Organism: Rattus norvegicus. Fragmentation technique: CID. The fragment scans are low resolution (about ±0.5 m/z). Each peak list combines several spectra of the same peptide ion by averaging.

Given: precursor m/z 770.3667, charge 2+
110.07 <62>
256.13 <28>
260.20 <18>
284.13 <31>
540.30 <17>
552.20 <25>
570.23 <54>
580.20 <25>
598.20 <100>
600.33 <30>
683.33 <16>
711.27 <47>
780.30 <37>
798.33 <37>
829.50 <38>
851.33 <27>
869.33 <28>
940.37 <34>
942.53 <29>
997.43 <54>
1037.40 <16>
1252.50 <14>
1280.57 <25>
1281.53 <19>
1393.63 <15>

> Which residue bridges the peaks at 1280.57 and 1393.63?
The observed gap, 113.06, agrees with the residue mass of leucine or isoleucine (L/I), 113.08.

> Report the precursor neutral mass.
1538.719 Da, which is the difference m/z − 1.00728 multiplied by 2.

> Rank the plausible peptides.
C[Pyro-carbamidomethyl]TTDHISAAGPWLK (99%)

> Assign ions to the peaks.
110.07 imm. H, 260.20 y2+, 540.30 y10++, 570.23 a5+, 580.20 b5-H2O+, 598.20 b5+, 600.33 y5+, 683.33 a6+, 711.27 b6+, 780.30 b7-H2O+, 798.33 b7+, 829.50 y8+, 851.33 b8-H2O+, 869.33 b8+, 940.37 b9+, 942.53 y9+, 997.43 b10+, 1252.50 a12+, 1280.57 b12+, 1281.53 b12+ isotope, 1393.63 b13+